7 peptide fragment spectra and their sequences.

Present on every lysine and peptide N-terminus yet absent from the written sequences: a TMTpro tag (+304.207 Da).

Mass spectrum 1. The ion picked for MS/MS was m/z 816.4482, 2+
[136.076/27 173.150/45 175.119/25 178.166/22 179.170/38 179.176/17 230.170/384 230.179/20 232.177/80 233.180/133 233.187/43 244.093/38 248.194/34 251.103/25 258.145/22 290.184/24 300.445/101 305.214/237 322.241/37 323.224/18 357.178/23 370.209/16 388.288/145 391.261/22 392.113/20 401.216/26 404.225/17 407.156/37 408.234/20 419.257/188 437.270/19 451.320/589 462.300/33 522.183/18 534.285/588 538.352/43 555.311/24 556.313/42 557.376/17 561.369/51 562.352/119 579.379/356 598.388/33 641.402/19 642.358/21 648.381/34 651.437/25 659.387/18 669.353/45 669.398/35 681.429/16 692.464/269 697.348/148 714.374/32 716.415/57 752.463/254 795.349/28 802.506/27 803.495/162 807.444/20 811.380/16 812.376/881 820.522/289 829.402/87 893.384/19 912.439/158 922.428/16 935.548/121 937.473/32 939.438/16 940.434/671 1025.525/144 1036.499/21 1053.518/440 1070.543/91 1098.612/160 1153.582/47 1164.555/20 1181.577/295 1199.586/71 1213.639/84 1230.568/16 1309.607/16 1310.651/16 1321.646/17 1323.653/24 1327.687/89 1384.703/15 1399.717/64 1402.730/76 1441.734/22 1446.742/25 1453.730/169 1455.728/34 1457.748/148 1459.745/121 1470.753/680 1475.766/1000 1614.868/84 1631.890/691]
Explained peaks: {"Imm-Y": 136.076, "internal-DQ": 244.093, "cleaved tag": 305.214, "internal-DQL": 357.178, "internal-QLQ": 370.209, "a_1": 391.261, "internal-YDQ": 407.156, "b_1": 419.257, "y_1": 451.320, "internal-DYDQ": 522.183, "b_2": 534.285, "y_2-18": 561.369, "y_2-17": 562.352, "y_2": 579.379, "a_3": 669.353, "y_3": 692.464, "b_3": 697.348, "b_4-17": 795.349, "y_4-18": 802.506, "y_4-17": 803.495, "parent-18(2+)": 807.444, "b_4": 812.376, "y_4": 820.522, "a_5": 912.439, "b_5-18": 922.428, "y_5": 935.548, "b_5": 940.434, "a_6": 1025.525, "b_6-17": 1036.499, "b_6": 1053.518, "y_6": 1098.612, "a_7": 1153.582, "b_7-17": 1164.555, "b_7": 1181.577, "y_7": 1213.639, "parent": 1631.890}
Proposed peptide: NDYDQLQK 99%
Formula: C59[13C]14H116N14[15N]4O23; Matched intensity: 59%; Backbone bonds with an ion: 7 of 7; Observed mass: 1630.882 Da

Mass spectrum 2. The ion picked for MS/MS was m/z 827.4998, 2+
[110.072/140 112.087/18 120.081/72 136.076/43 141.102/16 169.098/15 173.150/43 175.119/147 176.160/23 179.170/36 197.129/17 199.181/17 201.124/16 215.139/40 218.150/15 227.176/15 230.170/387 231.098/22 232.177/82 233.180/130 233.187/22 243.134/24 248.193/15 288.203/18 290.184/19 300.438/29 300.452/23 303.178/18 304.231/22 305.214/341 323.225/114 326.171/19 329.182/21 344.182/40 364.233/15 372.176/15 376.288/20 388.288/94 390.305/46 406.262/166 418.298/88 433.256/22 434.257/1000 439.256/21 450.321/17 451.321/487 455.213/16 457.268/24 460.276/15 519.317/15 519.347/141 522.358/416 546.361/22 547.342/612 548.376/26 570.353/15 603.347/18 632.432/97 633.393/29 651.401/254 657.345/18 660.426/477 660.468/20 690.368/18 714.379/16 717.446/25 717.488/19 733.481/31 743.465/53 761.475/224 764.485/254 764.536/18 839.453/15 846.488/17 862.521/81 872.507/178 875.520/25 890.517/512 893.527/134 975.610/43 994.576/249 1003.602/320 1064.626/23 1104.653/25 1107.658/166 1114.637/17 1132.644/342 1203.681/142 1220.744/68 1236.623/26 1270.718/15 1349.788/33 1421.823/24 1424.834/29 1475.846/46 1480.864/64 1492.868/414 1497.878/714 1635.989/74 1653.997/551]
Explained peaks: {"internal-LT-18": 197.129, "internal-IL-28": 199.181, "internal-LT": 215.139, "internal-IL": 227.176, "internal-TE": 231.098, "internal-EL": 243.134, "cleaved tag": 305.214, "internal-LTE-18": 326.171, "internal-LTE": 344.182, "internal-ELE": 372.176, "a_1": 406.262, "b_1": 434.257, "y_1": 451.321, "internal-ILTE": 457.268, "a_2": 519.347, "y_2": 522.358, "b_2": 547.342, "a_3": 632.432, "y_3-18": 633.393, "y_3": 651.401, "b_3": 660.426, "a_4": 733.481, "b_4-18": 743.465, "b_4": 761.475, "y_4": 764.485, "a_5": 862.521, "b_5-18": 872.507, "y_5-18": 875.520, "b_5": 890.517, "y_5": 893.527, "a_6": 975.610, "y_6": 994.576, "b_6": 1003.602, "a_7": 1104.653, "y_7": 1107.658, "b_7-18": 1114.637, "b_7": 1132.644, "b_8": 1203.681, "y_8": 1220.744, "parent": 1653.997}
Proposed peptide: EILTELEAK 99%
Formula: C62[13C]14H130N12[15N]4O23; Matched intensity: 68%; Backbone bonds with an ion: 8 of 8; Observed mass: 1652.985 Da

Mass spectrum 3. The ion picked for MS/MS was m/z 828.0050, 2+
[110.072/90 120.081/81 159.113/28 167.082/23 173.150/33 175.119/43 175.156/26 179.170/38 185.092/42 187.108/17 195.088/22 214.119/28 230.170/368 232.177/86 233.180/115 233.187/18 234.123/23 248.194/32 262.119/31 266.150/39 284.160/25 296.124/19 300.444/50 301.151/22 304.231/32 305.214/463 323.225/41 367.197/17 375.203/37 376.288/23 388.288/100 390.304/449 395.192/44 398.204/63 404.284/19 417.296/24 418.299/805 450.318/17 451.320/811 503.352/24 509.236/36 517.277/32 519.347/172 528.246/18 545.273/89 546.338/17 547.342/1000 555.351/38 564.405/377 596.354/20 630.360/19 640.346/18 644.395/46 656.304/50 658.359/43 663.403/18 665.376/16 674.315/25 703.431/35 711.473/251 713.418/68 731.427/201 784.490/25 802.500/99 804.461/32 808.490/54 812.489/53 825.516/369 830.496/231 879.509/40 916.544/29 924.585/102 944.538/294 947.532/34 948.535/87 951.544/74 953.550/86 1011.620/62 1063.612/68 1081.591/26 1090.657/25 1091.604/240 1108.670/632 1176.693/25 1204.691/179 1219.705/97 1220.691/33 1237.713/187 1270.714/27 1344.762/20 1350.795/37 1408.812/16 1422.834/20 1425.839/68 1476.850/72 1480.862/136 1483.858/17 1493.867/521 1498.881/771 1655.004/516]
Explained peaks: {"Imm-F": 120.081, "internal-SV-28": 159.113, "internal-PS-18": 167.082, "internal-PS": 185.092, "internal-SV": 187.108, "internal-VN": 214.119, "internal-NF-28": 234.123, "internal-NF": 262.119, "internal-PSV-18": 266.150, "internal-PSV": 284.160, "internal-SVN": 301.151, "cleaved tag": 305.214, "internal-NFL": 375.203, "a_1": 390.304, "internal-PSVN": 398.204, "b_1": 418.299, "y_1": 451.320, "a_2": 519.347, "internal-PSVNF": 545.273, "b_2": 547.342, "y_2": 564.405, "b_3": 644.395, "internal-PSVNFL": 658.359, "a_4": 703.431, "y_3": 711.473, "b_4-18": 713.418, "b_4": 731.427, "a_5": 802.500, "y_4-17": 808.490, "b_5-18": 812.489, "y_4": 825.516, "b_5": 830.496, "a_6": 916.544, "y_5": 924.585, "b_6": 944.538, "y_6": 1011.620, "a_7": 1063.612, "y_7-18": 1090.657, "b_7": 1091.604, "y_7": 1108.670, "a_8": 1176.693, "b_8": 1204.691, "y_8-18": 1219.705, "y_8-17": 1220.691, "y_8": 1237.713, "parent": 1655.004}
Proposed peptide: IEPSVNFLK 99%
Formula: C65[13C]14H129N13[15N]4O20; Matched intensity: 70%; Backbone bonds with an ion: 8 of 8; Observed mass: 1653.995 Da

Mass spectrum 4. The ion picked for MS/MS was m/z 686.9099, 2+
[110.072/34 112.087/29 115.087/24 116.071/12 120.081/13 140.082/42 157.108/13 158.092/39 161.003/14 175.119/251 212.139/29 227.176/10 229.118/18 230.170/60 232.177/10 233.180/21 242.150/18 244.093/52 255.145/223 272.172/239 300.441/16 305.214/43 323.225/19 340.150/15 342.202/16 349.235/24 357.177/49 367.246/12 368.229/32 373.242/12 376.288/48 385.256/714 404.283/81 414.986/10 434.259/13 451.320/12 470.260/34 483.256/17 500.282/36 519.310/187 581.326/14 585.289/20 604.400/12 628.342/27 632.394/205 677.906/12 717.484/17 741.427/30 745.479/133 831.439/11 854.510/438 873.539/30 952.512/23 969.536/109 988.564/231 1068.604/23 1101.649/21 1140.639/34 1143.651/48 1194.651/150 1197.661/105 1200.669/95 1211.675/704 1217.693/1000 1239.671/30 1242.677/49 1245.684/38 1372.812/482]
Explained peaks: {"Imm-R-17": 112.087, "y_1-18": 157.108, "y_1-17": 158.092, "y_1": 175.119, "internal-LI": 227.176, "internal-DL": 229.118, "internal-IQ": 242.150, "internal-QD": 244.093, "y_2-17": 255.145, "y_2": 272.172, "cleaved tag": 305.214, "internal-DLI": 342.202, "internal-IQD": 357.177, "y_3-18": 367.246, "y_3-17": 368.229, "a_1": 376.288, "y_3": 385.256, "b_1": 404.283, "internal-DLIQ": 470.260, "y_4-17": 483.256, "y_4": 500.282, "b_2": 519.310, "a_3": 604.400, "y_5": 628.342, "b_3": 632.394, "parent-18(2+)": 677.906, "a_4": 717.484, "y_6": 741.427, "b_4": 745.479, "y_7": 854.510, "b_5": 873.539, "y_8-17": 952.512, "y_8": 969.536, "b_6": 988.564, "b_7": 1101.649, "parent": 1372.812}
Proposed peptide: VDLIQDLPR 99%
Formula: C55[13C]7H106N14[15N]2O18; Matched intensity: 59%; Backbone bonds with an ion: 8 of 8; Observed mass: 1371.805 Da

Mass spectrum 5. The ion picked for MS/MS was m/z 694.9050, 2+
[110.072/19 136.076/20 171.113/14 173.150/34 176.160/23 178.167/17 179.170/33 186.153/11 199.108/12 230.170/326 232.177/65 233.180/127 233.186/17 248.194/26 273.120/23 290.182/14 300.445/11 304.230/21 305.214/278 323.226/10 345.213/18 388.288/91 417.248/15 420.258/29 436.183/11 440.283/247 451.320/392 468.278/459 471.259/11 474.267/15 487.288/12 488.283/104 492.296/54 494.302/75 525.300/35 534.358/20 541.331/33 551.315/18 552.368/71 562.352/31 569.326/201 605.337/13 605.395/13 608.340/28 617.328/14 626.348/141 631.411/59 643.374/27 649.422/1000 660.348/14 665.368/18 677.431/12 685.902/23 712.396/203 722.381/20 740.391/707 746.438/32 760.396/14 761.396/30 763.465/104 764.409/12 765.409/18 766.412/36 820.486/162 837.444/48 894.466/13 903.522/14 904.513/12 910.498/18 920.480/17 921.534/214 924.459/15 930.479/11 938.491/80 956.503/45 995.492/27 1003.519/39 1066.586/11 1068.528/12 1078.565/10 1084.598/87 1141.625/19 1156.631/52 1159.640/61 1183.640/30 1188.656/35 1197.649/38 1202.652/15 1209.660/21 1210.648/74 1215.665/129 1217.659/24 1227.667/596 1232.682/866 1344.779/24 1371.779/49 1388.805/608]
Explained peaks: {"Imm-Y": 136.076, "internal-PT-28": 171.113, "internal-PT": 199.108, "internal-TGN": 273.120, "cleaved tag": 305.214, "a_1": 440.283, "y_1": 451.320, "b_1": 468.278, "y_2-18": 534.358, "a_2": 541.331, "b_2-18": 551.315, "y_2": 552.368, "b_2": 569.326, "b_3-18": 608.340, "b_3": 626.348, "y_3-18": 631.411, "y_3": 649.422, "parent-18(2+)": 685.902, "a_4": 712.396, "b_4-18": 722.381, "b_4": 740.391, "y_4-17": 746.438, "y_4": 763.465, "y_5": 820.486, "b_5": 837.444, "y_6-18": 903.522, "y_6-17": 904.513, "a_6": 910.498, "b_6-18": 920.480, "y_6": 921.534, "b_6": 938.491, "parent": 1388.805}
Proposed peptide: YTGNPTK 99%
Formula: C50[13C]14H103N11[15N]4O18; Matched intensity: 58%; Backbone bonds with an ion: 6 of 6; Observed mass: 1387.795 Da

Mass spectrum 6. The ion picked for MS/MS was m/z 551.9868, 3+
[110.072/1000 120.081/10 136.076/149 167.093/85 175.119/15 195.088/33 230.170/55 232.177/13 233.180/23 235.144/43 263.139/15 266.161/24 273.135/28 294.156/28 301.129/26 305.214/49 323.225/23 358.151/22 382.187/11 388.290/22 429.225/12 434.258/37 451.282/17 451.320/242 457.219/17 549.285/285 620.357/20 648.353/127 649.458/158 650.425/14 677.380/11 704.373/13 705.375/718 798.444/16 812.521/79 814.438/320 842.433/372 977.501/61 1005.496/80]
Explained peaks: {"Imm-H": 110.072, "Imm-Y": 136.076, "internal-GH-28": 167.093, "internal-GH": 195.088, "internal-YV-28": 235.144, "internal-YV": 263.139, "internal-HY-28": 273.135, "internal-VGH": 294.156, "internal-HY": 301.129, "cleaved tag": 305.214, "internal-GHY": 358.151, "b_1": 434.258, "y_1": 451.320, "internal-VGHY": 457.219, "b_2": 549.285, "a_3": 620.357, "b_3": 648.353, "y_3": 649.458, "a_4": 677.380, "b_4": 705.375, "y_4": 812.521, "a_5": 814.438, "b_5": 842.433, "a_6": 977.501, "b_6": 1005.496}
Proposed peptide: EDVGHYVVK 99%
Formula: C63[13C]14H122N14[15N]4O21; Matched intensity: 94%; Backbone bonds with an ion: 7 of 8; Observed mass: 1652.939 Da

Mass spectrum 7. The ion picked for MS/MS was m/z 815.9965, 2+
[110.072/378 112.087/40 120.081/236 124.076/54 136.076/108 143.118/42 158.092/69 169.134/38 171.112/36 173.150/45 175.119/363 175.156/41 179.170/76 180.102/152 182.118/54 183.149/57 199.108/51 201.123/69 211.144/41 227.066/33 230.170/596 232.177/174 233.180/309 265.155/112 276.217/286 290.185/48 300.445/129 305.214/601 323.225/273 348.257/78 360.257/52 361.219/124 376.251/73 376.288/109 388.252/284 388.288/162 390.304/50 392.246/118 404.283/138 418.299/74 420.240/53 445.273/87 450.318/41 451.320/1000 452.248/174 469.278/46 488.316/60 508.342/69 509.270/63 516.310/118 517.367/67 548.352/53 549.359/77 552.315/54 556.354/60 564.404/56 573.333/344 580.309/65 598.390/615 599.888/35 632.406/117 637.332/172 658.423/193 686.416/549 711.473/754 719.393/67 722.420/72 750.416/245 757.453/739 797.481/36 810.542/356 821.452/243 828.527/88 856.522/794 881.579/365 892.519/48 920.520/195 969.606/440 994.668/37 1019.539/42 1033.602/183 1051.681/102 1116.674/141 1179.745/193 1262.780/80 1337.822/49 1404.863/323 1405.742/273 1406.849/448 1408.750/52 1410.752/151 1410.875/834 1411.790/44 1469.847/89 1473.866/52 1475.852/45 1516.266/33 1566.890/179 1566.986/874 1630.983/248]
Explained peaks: {"Imm-F": 120.081, "cleaved tag": 305.214, "b_2-64": 445.273, "y_1": 451.320, "b_1": 452.248, "b_2": 509.270, "b_3-64": 516.310, "a_3": 552.315, "b_4-64": 573.333, "b_3": 580.309, "y_2": 598.390, "b_4": 637.332, "b_5-64": 686.416, "y_3": 711.473, "a_5": 722.420, "b_5": 750.416, "b_6-64": 757.453, "y_4": 810.542, "b_6": 821.452, "b_7-64": 856.522, "y_5": 881.579, "a_7": 892.519, "b_7": 920.520, "b_8-64": 969.606, "y_6": 994.668, "b_8": 1033.602, "y_7": 1051.681, "b_9-64": 1116.674, "y_9": 1179.745, "parent": 1630.983}
Proposed peptide: M(+15.99)GAGIAVLFK 99%
Formula: C63[13C]14H129N13[15N]4O18S; Matched intensity: 49%; Backbone bonds with an ion: 9 of 9; Observed mass: 1629.978 Da

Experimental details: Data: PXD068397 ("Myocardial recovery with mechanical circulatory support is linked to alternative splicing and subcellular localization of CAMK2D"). The sample was prepared from Homo sapiens. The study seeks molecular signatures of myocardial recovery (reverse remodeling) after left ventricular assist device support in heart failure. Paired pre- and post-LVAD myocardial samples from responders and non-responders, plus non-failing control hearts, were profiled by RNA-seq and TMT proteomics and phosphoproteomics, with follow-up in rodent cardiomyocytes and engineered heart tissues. The protein sample was treated with trypsin for digestion. The instrument was Q Exactive HF-X. The software merged each recognised isotope cluster into one peak at charge 1.